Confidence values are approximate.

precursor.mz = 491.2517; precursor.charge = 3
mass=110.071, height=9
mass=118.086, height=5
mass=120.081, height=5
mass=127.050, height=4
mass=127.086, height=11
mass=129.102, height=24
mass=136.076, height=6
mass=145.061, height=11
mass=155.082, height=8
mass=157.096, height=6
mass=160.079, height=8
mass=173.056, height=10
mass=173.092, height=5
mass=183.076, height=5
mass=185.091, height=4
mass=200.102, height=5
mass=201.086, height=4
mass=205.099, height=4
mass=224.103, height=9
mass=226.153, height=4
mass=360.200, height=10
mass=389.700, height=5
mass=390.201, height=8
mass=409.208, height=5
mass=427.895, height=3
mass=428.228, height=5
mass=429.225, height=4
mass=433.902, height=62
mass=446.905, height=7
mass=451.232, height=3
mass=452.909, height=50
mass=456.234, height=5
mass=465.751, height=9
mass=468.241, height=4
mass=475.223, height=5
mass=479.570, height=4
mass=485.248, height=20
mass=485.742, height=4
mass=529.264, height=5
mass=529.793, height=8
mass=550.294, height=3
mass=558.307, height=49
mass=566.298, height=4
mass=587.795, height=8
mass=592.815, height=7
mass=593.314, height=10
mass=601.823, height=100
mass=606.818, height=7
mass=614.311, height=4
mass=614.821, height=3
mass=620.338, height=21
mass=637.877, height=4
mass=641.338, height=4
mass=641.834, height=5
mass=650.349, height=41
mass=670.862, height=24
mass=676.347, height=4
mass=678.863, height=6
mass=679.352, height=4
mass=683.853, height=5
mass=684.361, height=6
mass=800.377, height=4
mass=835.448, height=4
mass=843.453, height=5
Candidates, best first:
- DGPSGKLWRDGRGA, high
PTMs: none
Theoretical neutral mass: 1470.7328 Da
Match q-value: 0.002
Protein: Glyceraldehyde-3-phosphate dehydrogenase (GAPDH, P04406)
Location: 189-202
Observed mass: 1470.733 Da
Annotated peaks:
127.086	internal GP-CO
145.061	a2
155.082	internal GP
157.096	internal PS-CO
173.056	b2
185.091	internal PS
360.200	y4
409.208	y7²⁺
433.902	y12³⁺
452.909	y13³⁺
465.751	y8²⁺
475.223	y5
485.248	precursor-H2O³⁺
529.793	y9²⁺
558.307	y10²⁺
592.815	y11-H2O²⁺
593.314	y11-NH3²⁺
601.823	y11²⁺
614.311	y6-NH3
641.338	y12-H2O²⁺
641.834	y12-NH3²⁺
650.349	y12²⁺
678.863	y13²⁺
800.377	y7-NH3

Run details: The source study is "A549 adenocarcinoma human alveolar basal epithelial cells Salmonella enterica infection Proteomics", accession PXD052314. The study's record names Escherichia coli and Homo sapiens. Conditions of this sample: strain: A549; material: cells. No digest: the peptides were measured without adding a protease. Spectra were recorded on Orbitrap Exploris 480 using HCD fragmentation.